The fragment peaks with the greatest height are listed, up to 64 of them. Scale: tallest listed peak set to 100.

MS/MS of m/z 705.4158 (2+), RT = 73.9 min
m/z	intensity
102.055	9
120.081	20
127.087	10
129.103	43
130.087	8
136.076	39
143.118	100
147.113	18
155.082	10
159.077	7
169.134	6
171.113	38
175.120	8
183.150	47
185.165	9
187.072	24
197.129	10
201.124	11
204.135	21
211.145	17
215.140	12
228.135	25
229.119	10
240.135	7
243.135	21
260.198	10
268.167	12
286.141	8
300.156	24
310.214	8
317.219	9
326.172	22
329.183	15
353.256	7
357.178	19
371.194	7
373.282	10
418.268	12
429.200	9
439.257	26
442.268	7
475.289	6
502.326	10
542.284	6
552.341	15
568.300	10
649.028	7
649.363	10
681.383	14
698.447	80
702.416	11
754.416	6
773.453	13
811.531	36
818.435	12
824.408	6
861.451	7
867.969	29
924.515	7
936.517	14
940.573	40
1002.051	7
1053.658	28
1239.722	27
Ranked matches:
#1 AVGELELPVEILK | 99%
Mods: none | Molecular formula: C65H112N14O20 | Intensity explained: 55% | Bonds covered: 10 of 12 | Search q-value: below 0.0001 | Precursor neutral mass: 1408.817 Da | Stretches of unproven order: A1-V2, P8-V9
Peak assignments:
- 102.055: E immonium
- 129.103: y1-H2O
- 130.087: y1-NH3
- 143.118: a2
- 147.113: y1
- 171.113: b2
- 228.135: b3
- 260.198: y2
- 286.141: int VGE
- 300.156: int GEL
- 310.214: int LPV
- 326.172: int PVE
- 329.183: a4
- 357.178: b4
- 373.282: y3
- 429.200: int GELE
- 439.257: int ELPV
- 502.326: y4
- 552.341: int PVEIL
- 698.447: y6
- 811.531: y7
- 940.573: y8
- 1053.658: y9
- 1239.722: y11
Probable second peptide in the scan: LGPIVEELAEKYAGQVTIGK, 3+, precursor 705.73. Ions: y2 204.135, b3 268.167, y3 317.219, y4 418.268, y7 702.416, y8 773.453, y9 936.517

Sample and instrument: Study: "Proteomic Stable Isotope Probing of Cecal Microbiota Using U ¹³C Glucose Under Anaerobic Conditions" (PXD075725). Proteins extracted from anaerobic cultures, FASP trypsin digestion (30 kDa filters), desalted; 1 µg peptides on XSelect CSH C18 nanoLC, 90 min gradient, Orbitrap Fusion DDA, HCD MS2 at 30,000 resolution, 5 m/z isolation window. Sample details: organism: mouse cecal microbiota; treatment: 100% U-13C glucose labelling; medium: deoxygenated M9 medium with 0.3 g/L sodium thioglycolate; setting: anaerobic incubation. Protease for the digest: trypsin. Spectra were acquired by HCD fragmentation; the instrument was Orbitrap Fusion Lumos.